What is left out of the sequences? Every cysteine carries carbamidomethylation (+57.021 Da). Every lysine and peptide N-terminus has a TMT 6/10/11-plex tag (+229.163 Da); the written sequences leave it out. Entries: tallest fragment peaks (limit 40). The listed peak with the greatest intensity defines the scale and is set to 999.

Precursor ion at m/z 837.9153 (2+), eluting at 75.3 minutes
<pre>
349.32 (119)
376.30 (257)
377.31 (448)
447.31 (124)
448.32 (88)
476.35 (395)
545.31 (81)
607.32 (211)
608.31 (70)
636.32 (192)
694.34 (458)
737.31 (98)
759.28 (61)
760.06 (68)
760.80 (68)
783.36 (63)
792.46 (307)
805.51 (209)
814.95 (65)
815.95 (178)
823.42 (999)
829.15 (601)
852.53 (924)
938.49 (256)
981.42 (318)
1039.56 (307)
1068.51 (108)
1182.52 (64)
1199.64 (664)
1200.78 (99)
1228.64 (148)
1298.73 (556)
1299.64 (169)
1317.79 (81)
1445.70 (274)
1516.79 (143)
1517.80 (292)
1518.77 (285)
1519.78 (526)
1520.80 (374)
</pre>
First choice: FVCTDESCAK [99%]
Mods: only the fixed ones
Calculated mass: 1673.8159 Da
Explained intensity: 70%
Cleavages seen: 9 of 9
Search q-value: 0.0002
Precursor neutral mass: 1673.816 Da
Order not shown by the fragments: none
Peak assignments:
m/z 349.32: a_1
m/z 376.30: y_1
m/z 377.31: b_1
m/z 447.31: y_2
m/z 476.35: b_2
m/z 607.32: y_3
m/z 636.32: b_3
m/z 694.34: y_4
m/z 737.31: b_4
m/z 805.51: y_5-H2O
m/z 823.42: y_5
m/z 829.15: parent-H2O++
m/z 852.53: b_5
m/z 938.49: y_6
m/z 981.42: b_6
m/z 1039.56: y_7
m/z 1068.51: b_7
m/z 1182.52: y_8-NH3
m/z 1199.64: y_8
m/z 1200.78: y_8 M+1
m/z 1228.64: b_8
m/z 1298.73: y_9

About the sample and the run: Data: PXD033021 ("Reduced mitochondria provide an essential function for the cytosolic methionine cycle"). Source species: Paratrimastix pyriformis. Sample conditions: material: cells; tmt channels: differential centrifugation subcellular fractions (LOPIT). Proteins were proteolysed with trypsin. The peptide ions were fragmented by CID; the mass spectrometer was Orbitrap Fusion. Fragment m/z values are accurate only to about 0.5.